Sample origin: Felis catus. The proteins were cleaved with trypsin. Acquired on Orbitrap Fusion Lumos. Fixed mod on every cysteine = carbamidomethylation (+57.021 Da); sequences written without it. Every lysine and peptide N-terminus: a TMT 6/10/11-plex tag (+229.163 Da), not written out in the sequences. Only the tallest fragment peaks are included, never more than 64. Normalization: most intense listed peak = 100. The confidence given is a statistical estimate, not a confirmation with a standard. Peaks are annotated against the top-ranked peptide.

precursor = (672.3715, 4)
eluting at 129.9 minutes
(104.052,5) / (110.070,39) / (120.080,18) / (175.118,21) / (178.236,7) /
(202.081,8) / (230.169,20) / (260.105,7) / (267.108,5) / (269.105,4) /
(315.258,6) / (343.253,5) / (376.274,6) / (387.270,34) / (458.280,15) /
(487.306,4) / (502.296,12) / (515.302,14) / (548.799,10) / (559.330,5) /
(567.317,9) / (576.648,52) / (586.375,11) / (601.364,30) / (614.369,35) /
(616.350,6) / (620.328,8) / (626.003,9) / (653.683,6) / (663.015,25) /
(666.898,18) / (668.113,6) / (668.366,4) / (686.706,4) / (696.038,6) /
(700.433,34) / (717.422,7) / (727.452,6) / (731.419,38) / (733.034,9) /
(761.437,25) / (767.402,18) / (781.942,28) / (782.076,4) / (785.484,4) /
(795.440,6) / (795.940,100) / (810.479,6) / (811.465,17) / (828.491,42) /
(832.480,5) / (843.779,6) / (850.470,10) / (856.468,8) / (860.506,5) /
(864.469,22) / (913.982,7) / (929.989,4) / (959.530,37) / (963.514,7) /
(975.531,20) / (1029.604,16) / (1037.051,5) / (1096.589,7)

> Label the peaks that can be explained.
175.118 y1 | 387.270 y3 | 502.296 y4 | 601.364 y5 | 700.433 y6 | 828.491 y7 | 959.530 y8 | 1096.589 y9 | 548.799 y9 2+ | 856.468 y12 2+ | 913.982 y13 2+ | 963.514 y14 2+ | 1037.051 y15 2+ | 782.076 y18 3+ | 343.253 b1 | 458.280 b2 | 515.302 b3 | 614.369 b4 | 761.437 b5 | 860.506 b6 | 975.531 b7 | 666.898 b8 2+ | 731.419 b9 2+ | 795.940 b10 2+ | 864.469 b11 2+ | 576.648 b11 3+ | 929.989 b12 2+ | 620.328 b12 3+ | 663.015 b13 3+ | 696.038 b14 3+ | 767.402 b16 3+ | 810.479 y7-H2O | 811.465 y7-NH3 | 315.258 a1 | 487.306 a3 | 586.375 a4 | 668.113 precursor-NH3 4+ | 260.105 internal-MQ | 267.108 internal-EH | 269.105 internal-HM | 616.350 internal-KEE | 104.052 immonium M | 110.070 immonium H | 120.080 immonium F | 230.169 whole tag | 668.366 precursor-NH3 4+ isotope

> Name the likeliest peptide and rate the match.
IN[Deamidated]GVFVDKEEHMQVVDLVR (prob. 99%)

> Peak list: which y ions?
y1, y3, y4, y5, y6, y7, y8, y9, y12, y13, y14, y15 and y18.

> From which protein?
PDZ domain-containing protein (PDZK1, A0ABI7ZKX1), residues 133 to 151.

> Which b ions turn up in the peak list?
b1, b2, b3, b4, b5, b6, b7, b8, b9, b10, b11, b12, b13, b14 and b16.

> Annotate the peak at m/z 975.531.
The identity of the m/z 975.531 peak is b7: the first 7 residues (INGVFVD), charge 1+.